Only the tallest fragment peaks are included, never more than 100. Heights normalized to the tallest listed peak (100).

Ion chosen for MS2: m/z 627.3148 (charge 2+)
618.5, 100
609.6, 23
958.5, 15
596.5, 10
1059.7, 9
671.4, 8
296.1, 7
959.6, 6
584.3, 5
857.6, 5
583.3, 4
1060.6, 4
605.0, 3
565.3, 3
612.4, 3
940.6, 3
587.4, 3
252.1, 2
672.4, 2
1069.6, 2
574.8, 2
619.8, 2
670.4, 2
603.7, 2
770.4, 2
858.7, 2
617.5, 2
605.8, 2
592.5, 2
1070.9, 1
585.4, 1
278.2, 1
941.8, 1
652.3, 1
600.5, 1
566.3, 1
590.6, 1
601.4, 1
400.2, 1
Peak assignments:
400.2 y4
584.3 y6
671.4 y7
857.6 y9
958.5 y10
1059.7 y11
296.1 b2
583.3 b5
670.4 b6
940.6 y10-H2O
565.3 b5-H2O
652.3 b6-H2O
618.5 parent-H2O^2+
585.4 y6 M+1
672.4 y7 M+1
858.7 y9 M+1
941.8 y10-H2O M+1
959.6 y10 M+1
1060.6 y11 M+1
Peptide call: H(cam)TTSVSPSPAGR
P(correct): 0.60
Other contenders: (cam)-HTTSVSPSPAGR (0.30)
Protein: Dedicator of cytokinesis protein 4 (Dock4, P59764)
Residues: 1812-1823
Precursor neutral mass: 1252.615 Da

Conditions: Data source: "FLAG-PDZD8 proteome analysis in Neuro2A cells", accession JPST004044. The sample is from Mus musculus. Sample details: strain: Neuro2A; material: cells; extract: FLAG immunoprecipitate. Proteins were proteolysed with trypsin. Note that the instrument was LTQ Orbitrap. Low-resolution MS/MS; allow 0.5 m/z on fragment masses.